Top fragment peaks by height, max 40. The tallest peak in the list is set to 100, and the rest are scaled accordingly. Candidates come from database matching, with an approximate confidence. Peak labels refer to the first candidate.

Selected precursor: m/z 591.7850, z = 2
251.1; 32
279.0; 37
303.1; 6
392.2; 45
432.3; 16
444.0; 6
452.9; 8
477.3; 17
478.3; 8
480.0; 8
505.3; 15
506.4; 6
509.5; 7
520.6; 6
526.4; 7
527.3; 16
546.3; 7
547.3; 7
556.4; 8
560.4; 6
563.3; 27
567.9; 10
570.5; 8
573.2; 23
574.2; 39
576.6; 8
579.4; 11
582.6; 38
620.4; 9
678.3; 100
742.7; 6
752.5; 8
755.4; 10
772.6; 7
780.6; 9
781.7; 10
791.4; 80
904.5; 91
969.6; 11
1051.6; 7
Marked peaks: 251.1: a2; 279.0: b2; 303.1: y3; 392.2: b3; 432.3: y4; 452.9: y8²⁺; 477.3: a4; 505.3: b4; 506.4: b4 13C; 526.4: y9²⁺; 546.3: y5-NH3; 563.3: y5; 582.6: parent-H2O²⁺; 620.4: b5; 678.3: y6; 791.4: y7; 904.5: y8; 1051.6: y9
Interpretation: MFLIDMEAGR
P(correct): 99%
Modified residues: none; Formula: C51H83N13O15S2; Precursor mass error: -1.6 ppm; Matched intensity: 70%; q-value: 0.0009; Order not shown by the fragments: A8-R10

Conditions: Experimental condition: organism: groundwater microbial community; material: filtered groundwater biomass; setting: high-CO2 cold-water geyser groundwater; extract: SDS protein extract, in-gel tryptic digest. Enzyme: trypsin. Mass spectrometer: LTQ Orbitrap Elite. Fragmentation method: CID. The fragment scans are low resolution (about ±0.5 m/z).